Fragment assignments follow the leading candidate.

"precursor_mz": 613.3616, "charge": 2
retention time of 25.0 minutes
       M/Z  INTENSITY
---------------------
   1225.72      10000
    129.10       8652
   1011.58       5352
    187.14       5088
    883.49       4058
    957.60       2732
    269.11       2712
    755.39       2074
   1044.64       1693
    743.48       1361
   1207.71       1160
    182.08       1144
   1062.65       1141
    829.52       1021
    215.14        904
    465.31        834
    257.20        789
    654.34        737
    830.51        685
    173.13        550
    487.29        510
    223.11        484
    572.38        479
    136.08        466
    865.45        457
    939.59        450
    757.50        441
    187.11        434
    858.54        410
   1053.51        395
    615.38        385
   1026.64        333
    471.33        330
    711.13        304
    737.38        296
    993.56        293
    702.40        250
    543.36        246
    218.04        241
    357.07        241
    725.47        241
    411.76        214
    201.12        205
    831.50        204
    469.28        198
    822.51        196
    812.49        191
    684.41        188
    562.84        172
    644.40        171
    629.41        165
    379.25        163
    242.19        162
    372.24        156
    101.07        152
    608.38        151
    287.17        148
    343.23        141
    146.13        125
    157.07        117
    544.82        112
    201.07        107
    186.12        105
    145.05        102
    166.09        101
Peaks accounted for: parent at 1225.72, y9 at 1011.58, a2 at 187.14, y8 at 883.49, b9 at 957.60, y2 at 269.11, y7 at 755.39, b10 at 1044.64, y1 at 182.08, b2 at 215.14, int(KK) at 257.20, y6 at 654.34, int(TV-CO) at 173.13, b5 at 572.38, immonium Y at 136.08, b9-H2O at 939.59, b7 at 757.50, int(VS) at 187.11, b8 at 858.54, b10-H2O at 1026.64, b4 at 471.33, y7-H2O at 737.38, y9-H2O at 993.56, int(TV) at 201.12, y10++ at 562.84, b7++ at 379.25, int(LK) at 242.19, int(KTG) at 287.17, b3 at 343.23, int(GK) at 186.12
Interpretation: TLKKTGKTVSY
P(correct): 99%
Mods: none
Elemental formula: C55H96N14O17
Theoretical neutral mass: 1224.7078 Da
Matched intensity: 67%
Backbone bonds with an ion: 9 of 10
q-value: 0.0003
Source protein: Copper transport protein ATOX1 (ATOX1, O00244)
Protein positions: 54-64
Taxon: Homo sapiens
Order not fixed by the main ion series: G6-K7

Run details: The sample material stems from Homo sapiens. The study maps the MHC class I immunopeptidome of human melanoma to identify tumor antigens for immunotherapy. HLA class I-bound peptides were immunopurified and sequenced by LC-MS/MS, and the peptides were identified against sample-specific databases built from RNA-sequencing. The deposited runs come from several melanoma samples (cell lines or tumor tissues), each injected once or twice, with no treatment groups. Recorded for this sample: extract: MHC class I immunoprecipitated peptides. The samples were not digested with a protease. For these measurements the instrument was orbitrap.